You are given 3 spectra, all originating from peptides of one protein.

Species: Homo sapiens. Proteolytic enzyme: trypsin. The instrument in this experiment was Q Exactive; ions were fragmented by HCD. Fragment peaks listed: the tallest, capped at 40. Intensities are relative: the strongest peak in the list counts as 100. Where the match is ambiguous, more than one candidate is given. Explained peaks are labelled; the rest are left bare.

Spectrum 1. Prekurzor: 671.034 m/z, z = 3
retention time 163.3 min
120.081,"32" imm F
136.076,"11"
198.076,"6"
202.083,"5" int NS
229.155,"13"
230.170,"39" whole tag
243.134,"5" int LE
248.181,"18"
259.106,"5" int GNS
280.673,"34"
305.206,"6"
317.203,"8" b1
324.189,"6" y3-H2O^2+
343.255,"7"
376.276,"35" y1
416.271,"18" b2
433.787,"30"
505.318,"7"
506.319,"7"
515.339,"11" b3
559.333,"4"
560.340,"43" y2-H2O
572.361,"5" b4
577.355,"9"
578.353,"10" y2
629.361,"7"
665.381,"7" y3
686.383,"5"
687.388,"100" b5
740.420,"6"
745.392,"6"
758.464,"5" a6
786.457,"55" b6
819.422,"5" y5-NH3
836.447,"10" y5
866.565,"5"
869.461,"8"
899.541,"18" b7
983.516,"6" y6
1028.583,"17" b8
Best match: [+229.1629]-SVVGDVLEFGNSW[+15.9949]K[+229.1629], high, 90%

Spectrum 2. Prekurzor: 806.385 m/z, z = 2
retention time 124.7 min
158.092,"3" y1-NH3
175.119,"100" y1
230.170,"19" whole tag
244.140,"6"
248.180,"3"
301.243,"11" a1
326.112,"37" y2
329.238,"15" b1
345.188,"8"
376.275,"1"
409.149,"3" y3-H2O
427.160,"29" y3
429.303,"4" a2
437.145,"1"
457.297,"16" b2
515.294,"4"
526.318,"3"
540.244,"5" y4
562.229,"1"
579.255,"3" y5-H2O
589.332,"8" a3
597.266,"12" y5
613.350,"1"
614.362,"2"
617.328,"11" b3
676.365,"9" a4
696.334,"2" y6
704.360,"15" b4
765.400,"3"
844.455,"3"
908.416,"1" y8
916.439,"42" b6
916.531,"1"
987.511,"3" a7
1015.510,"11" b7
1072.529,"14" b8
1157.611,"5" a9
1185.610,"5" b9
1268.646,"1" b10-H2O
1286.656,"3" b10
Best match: [+229.1629]-VQC[+57.0215]SPDVGLTC[+47.9847]R, high, 90%

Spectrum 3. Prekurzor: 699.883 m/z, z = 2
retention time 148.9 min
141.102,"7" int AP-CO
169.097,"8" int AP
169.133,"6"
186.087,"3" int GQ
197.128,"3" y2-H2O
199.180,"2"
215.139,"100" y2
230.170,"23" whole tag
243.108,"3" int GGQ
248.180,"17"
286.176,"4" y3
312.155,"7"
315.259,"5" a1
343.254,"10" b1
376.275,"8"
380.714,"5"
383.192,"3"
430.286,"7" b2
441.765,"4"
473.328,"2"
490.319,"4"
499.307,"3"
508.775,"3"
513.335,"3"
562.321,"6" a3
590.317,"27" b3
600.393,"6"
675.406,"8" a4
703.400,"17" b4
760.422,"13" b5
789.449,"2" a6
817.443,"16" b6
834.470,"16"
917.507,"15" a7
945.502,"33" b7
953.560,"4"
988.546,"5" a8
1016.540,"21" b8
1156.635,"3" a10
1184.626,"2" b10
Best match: [+229.1629]-LSC[+57.0215]IGGQAPAPV, very high, 99%

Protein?
Mucin-5AC (MUC5AC, P98088).